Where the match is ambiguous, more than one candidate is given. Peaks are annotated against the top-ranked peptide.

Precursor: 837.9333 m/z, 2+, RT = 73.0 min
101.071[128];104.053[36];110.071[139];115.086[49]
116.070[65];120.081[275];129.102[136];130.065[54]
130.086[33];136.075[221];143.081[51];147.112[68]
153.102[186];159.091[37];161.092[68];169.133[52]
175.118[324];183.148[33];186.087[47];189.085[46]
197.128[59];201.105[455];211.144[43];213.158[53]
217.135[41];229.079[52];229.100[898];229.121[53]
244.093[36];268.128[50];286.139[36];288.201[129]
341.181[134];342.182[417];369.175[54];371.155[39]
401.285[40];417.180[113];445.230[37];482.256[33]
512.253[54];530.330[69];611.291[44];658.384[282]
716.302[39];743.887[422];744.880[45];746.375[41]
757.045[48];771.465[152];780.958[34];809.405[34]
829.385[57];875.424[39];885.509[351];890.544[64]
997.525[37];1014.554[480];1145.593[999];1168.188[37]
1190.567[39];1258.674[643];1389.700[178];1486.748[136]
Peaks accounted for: Imm-Q (101.071), Imm-M (104.053), a2 (161.092), y1 (175.118), b2 (189.085), internal PM-CO (201.105), internal PM (229.100), internal EN (244.093), b3-H2O (268.128), b3 (286.139), y2 (288.201), internal PMI (342.182), y3 (401.285), b4 (417.180), b5-H2O (512.253), y4 (530.330), y5 (658.384), internal PMIMEN (716.302), y12²⁺ (743.887), y6 (771.465), y7 (885.509), y8-NH3 (997.525), y8 (1014.554), y9 (1145.593), y10 (1258.674), y11 (1389.700), y12 (1486.748)
Ranked matches:
  STPMIMENIQELIR 99%
Molecular formula: C71H123N19O23S2; Monoisotopic mass: 1673.8481 Da; Source protein: Acrosin-binding protein (ACRBP, Q8NEB7); Location: 277-290; Taxon: Homo sapiens; Precursor neutral mass: 1673.852 Da; Order not fixed by the main ion series: S1-T2

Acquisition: The sample originates from Homo sapiens. Experimental condition: material: ejaculated spermatozoa. Fragmentation by HCD.